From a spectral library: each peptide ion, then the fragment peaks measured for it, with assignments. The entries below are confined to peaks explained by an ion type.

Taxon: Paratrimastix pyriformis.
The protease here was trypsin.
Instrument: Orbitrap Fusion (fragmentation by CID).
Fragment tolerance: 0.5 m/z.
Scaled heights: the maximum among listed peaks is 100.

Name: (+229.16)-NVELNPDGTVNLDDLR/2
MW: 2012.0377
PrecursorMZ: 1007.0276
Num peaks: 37
288.33 33 y2
344.30 28 b1
403.20 23 y3
404.21 7 y3 iso1
415.32 14 a2
443.28 25 b2
444.26 6 b2 iso1
544.32 11 a3
572.31 72 b3
573.31 24 b3 iso1
657.29 6 a4
685.42 45 b4
686.44 18 b4 iso1
728.35 5 y6-NH3
745.40 7 y6
771.43 12 a5
782.28 10 b5-NH3
799.41 100 b5
896.54 9 b6
984.51 17 y9-H2O
985.52 33 y9-NH3
986.64 13 y9-NH3 iso1
994.50 8 b7-NH3
995.60 6 b7-NH3 iso1
1011.53 13 b7
1169.69 5 b9
1196.73 6 y11-H2O
1197.69 9 y11-NH3
1214.70 51 y11
1268.81 6 b10
1311.80 5 y12-NH3
1312.73 5 y12-NH3 iso1
1328.76 21 y12
1441.84 14 y13
1570.83 8 y14
1610.94 12 b13
1725.94 26 b14
Reliability: secure, 99%